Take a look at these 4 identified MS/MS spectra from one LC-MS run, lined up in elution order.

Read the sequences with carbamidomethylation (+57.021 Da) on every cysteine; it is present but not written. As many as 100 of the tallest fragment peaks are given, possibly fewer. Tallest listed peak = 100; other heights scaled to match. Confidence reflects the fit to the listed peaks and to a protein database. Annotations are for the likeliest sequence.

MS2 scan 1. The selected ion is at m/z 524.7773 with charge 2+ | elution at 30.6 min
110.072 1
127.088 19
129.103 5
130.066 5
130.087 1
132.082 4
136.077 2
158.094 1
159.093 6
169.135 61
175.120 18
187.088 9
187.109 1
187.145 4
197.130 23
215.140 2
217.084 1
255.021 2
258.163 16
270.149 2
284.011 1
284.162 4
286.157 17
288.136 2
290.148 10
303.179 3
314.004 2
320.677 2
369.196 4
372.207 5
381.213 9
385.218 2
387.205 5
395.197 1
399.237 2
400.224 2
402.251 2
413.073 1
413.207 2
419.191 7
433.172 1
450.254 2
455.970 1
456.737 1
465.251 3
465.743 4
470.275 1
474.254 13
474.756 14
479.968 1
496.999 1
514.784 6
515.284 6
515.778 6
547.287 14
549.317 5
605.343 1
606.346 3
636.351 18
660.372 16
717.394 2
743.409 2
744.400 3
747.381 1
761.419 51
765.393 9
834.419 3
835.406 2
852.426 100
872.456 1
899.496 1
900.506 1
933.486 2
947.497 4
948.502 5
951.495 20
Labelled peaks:
158.094 → y1-NH3
169.135 → a2
175.120 → y1
187.109 → VS internal
197.130 → b2
217.084 → SE internal
284.162 → b3
286.157 → y2-NH3
303.179 → y2
385.218 → y3-NH3
395.197 → b4-H2O
402.251 → y3
413.207 → b4
515.778 → p-H2O²⁺
549.317 → y4
636.351 → y5
747.381 → y6-H2O
765.393 → y6
834.419 → y7-H2O
835.406 → y7-NH3
852.426 → y7
933.486 → y8-H2O
951.495 → y8
Call: PVSESFVQR
Confidence: confident
Calculated monoisotopic mass: 1047.5349 Da
Precursor error: +4.9 ppm
Stretches of unproven order: none
Further peaks fit a co-eluting peptide: VWTLKEDR (2+), giving y2 290.148, b3 387.205, y3 419.191, y4 547.287, y5 660.372, y6 761.419, b7 872.456, y7 947.497

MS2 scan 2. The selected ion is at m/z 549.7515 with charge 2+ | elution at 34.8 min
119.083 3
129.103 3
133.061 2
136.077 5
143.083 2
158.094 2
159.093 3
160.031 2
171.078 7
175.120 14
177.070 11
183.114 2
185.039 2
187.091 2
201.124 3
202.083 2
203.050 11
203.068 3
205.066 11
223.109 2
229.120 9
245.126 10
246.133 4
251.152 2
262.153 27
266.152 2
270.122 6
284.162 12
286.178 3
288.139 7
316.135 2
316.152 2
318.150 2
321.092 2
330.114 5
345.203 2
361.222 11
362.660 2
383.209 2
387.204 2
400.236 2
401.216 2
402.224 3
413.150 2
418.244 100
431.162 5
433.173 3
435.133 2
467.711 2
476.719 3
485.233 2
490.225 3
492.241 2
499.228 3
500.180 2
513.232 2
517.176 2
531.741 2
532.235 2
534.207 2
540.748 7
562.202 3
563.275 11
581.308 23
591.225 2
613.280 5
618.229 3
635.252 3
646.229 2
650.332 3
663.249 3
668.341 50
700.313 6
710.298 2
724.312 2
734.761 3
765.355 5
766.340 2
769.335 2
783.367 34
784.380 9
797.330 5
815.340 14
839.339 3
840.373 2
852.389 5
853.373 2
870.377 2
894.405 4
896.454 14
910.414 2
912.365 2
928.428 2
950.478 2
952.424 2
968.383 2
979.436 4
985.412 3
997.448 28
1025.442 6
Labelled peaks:
136.077 → Y immonium
158.094 → y1-NH3
175.120 → y1
201.124 → LD-CO internal
203.050 → b1
203.068 → DS internal
229.120 → LD internal
245.126 → y2-NH3
262.153 → y2
288.139 → a2
316.135 → b2
316.152 → LDS internal
361.222 → y3
400.236 → y4-H2O
401.216 → y4-NH3
413.150 → b3-H2O
418.244 → y4
431.162 → b3
500.180 → b4-H2O
540.748 → p-H2O²⁺
581.308 → y5
650.332 → y6-H2O
663.249 → b5-H2O
668.341 → y6
765.355 → y7-H2O
766.340 → y7-NH3
783.367 → y7
896.454 → y8
Call: (ac)-CLDSYGVSR
Confidence: confident
Calculated monoisotopic mass: 1097.4812 Da
Precursor error: +6.6 ppm
Stretches of unproven order: none

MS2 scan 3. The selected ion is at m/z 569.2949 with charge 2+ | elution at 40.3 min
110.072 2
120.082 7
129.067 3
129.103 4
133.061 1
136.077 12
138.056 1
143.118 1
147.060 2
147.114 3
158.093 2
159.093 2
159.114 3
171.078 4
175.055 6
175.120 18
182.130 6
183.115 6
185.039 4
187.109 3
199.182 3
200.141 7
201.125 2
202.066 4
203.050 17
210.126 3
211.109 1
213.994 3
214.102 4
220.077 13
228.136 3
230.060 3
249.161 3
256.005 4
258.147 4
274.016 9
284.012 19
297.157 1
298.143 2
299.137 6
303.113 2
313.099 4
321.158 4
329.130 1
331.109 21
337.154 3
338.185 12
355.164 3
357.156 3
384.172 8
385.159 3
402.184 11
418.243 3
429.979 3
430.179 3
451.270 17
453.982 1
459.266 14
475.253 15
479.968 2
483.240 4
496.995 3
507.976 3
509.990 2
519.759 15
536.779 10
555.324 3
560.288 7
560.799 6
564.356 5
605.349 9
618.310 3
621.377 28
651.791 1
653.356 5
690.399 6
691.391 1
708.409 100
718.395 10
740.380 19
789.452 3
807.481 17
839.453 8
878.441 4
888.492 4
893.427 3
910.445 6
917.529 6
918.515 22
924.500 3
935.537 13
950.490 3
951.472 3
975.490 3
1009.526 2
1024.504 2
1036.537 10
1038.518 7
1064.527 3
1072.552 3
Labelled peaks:
136.077 → Y immonium
158.093 → y1-NH3
159.114 → VS-CO internal
175.055 → a1
175.120 → y1
187.109 → VS internal
200.141 → QV-CO internal
203.050 → b1
228.136 → QV internal
258.147 → SGL internal
303.113 → a2
313.099 → b2-H2O
321.158 → y2-NH3
331.109 → b2
338.185 → y2
402.184 → a3
430.179 → b3
451.270 → y3
459.266 → y8-H2O²⁺
560.288 → p-H2O²⁺
564.356 → y4
621.377 → y5
690.399 → y6-H2O
708.409 → y6
807.481 → y7
917.529 → y8-H2O
918.515 → y8-NH3
935.537 → y8
Call: (ac)-CQVSGLLYR
Confidence: confident
Calculated monoisotopic mass: 1136.5648 Da
Precursor error: +9.1 ppm
Stretches of unproven order: none

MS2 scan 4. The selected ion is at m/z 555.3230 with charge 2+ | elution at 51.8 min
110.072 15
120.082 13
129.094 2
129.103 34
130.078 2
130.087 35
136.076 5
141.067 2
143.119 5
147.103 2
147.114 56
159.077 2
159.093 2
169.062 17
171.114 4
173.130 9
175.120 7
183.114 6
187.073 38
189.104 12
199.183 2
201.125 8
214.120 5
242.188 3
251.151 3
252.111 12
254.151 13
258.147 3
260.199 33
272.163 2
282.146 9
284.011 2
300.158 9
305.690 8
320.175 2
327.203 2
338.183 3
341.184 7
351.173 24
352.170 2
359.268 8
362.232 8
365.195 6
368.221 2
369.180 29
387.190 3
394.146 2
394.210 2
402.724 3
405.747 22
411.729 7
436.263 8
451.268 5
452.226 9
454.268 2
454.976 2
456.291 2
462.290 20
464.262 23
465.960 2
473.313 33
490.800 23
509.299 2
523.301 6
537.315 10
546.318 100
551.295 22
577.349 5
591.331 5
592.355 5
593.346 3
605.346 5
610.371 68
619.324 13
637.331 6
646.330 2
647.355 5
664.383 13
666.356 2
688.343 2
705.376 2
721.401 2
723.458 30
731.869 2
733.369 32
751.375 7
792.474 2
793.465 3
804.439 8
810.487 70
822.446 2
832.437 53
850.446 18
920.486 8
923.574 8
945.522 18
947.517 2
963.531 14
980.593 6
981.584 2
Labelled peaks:
110.072 → H immonium
129.103 → y1-H2O
130.087 → y1-NH3
143.119 → GL-CO internal
147.114 → y1
159.077 → a2
169.062 → b2-H2O
171.114 → GL internal
173.130 → LS-CO internal
183.114 → LS-H2O internal
187.073 → b2
201.125 → LS internal
214.120 → NV internal
242.188 → y2-H2O
251.151 → LH internal
252.111 → HN internal
258.147 → GLS internal
260.199 → y2
272.163 → a3
282.146 → b3-H2O
300.158 → b3
305.690 → y5²⁺
320.175 → SLH-H2O internal
327.203 → NVL internal
338.183 → SLH internal
359.268 → y3
362.232 → y6²⁺
365.195 → LHN internal
369.180 → b4-H2O
387.190 → b4
405.747 → y7²⁺
451.268 → LSLH internal
452.226 → SLHN internal
462.290 → y8²⁺
464.262 → LHNV internal
473.313 → y4
490.800 → y9²⁺
546.318 → p-H2O²⁺
593.346 → y5-NH3
610.371 → y5
619.324 → b6-H2O
637.331 → b6
723.458 → y6
733.369 → b7-H2O
751.375 → b7
792.474 → y7-H2O
793.465 → y7-NH3
810.487 → y7
822.446 → a8
832.437 → b8-H2O
850.446 → b8
923.574 → y8
945.522 → b9-H2O
963.531 → b9
980.593 → y9
Call: EGLSLHNVLK
Confidence: confident
Calculated monoisotopic mass: 1108.6241 Da
Precursor error: +6.7 ppm
Stretches of unproven order: none

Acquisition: Species: Homo sapiens. Tandem mass spectra were obtained by HCD.